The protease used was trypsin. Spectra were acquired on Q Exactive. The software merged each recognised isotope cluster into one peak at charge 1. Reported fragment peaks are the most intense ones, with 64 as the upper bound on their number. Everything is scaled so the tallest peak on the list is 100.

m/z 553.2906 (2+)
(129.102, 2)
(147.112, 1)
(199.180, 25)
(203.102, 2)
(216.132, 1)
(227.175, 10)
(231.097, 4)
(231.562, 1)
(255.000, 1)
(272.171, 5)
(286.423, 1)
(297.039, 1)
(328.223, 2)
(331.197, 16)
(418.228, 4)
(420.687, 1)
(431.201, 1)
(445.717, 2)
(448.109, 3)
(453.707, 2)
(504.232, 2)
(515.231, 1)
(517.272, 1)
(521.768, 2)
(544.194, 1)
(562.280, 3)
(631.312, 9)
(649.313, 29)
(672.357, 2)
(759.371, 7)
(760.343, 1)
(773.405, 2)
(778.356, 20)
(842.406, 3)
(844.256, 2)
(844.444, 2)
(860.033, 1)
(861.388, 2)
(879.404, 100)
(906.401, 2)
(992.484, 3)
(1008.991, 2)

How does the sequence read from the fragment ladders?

Neutral precursor mass: 1104.567 Da, from m/z 553.2906 at charge 2+.

y-ion ladder, read starting at the C-terminus, from H2O plus a proton (19.018):
y1 147.112: +128.094 = K
y3 331.197: +184.085 = a gap that could be P + S
y4 418.228: +87.031 = S
y6 562.280: +144.052 = a gap that could be G + S
y7 649.313: +87.033 = S
y8 778.356: +129.043 = E
y9 879.404: +101.048 = T
y10 992.484: +113.080 = L/I
From the last y ion to the whole peptide (MH+): 113.09 = L/I

Stepping through the b ions from the N-terminus, beginning from a proton (1.007):
b2 227.175: +226.168 = a mass that would fit L/I + L/I
b3 328.223: +101.048 = T

These steps get as far as LLTES<144.052>S<184.085>K, leaving the gaps open. Mass does not tell L from I, so L stands for either.

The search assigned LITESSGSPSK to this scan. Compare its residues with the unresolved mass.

SG weighs 144.053, for the gap of 144.052.
PS weighs 184.085, for the gap of 184.085.
Its calculated mass is 1104.566 Da, and the precursor gives 1104.567.

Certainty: 99%
Fragment ions: 147.112 (y1), 331.197 (y3), 418.228 (y4), 562.280 (y6), 649.313 (y7), 778.356 (y8), 879.404 (y9), 992.484 (y10), 227.175 (b2), 328.223 (b3), 129.102 (y1-H2O), 216.132 (y2-H2O), 760.343 (y8-H2O), 861.388 (y9-H2O), 431.201 (y9-H2O(2+)), 199.180 (a2), 203.102 (int. TE-CO), 231.097 (int. TE)